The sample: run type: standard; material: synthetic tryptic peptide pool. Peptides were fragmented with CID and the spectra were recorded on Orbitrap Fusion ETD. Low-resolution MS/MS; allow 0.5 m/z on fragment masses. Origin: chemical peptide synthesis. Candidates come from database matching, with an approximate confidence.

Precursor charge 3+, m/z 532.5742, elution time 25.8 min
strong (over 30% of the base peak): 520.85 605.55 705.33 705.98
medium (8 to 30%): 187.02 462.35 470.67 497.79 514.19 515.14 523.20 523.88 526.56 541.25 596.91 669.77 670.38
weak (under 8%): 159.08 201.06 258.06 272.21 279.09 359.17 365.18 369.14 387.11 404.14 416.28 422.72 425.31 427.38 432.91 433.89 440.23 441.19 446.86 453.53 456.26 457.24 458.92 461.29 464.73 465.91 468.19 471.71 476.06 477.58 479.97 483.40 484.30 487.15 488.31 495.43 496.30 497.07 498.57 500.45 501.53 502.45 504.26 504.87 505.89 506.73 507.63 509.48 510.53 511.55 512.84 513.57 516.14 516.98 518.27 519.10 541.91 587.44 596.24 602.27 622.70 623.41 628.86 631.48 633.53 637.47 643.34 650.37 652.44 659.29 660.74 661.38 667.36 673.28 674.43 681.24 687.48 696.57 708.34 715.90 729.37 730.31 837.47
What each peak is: 159.08 is a2, 187.02 is b2, 258.06 is b3, 387.11 is b4, 462.35 is y8++, 470.67 is y13+++, 497.79 is y9++, 515.14 is b5, 516.14 is b5 M+1, 541.25 is y10++, 605.55 is y11++, 659.29 is b13++, 669.77 is y12++, 673.28 is b7, 674.43 is b7 M+1, 705.33 is y13++, 715.90 is b14++, 729.37 is y6
Interpretation: GEAEQSAGHPSEHLF, secure, 99%
Modifications: none
Formula: C68H98N20O25
Precursor mass error: -0.3 ppm
Matched intensity: 48%
Cleavages seen: 9 of 14
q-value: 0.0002
Precursor neutral mass: 1594.701 Da
Cleavage: one end was not made by the enzyme
Stretches of unproven order: G1-E2, G8-H9, P10-H13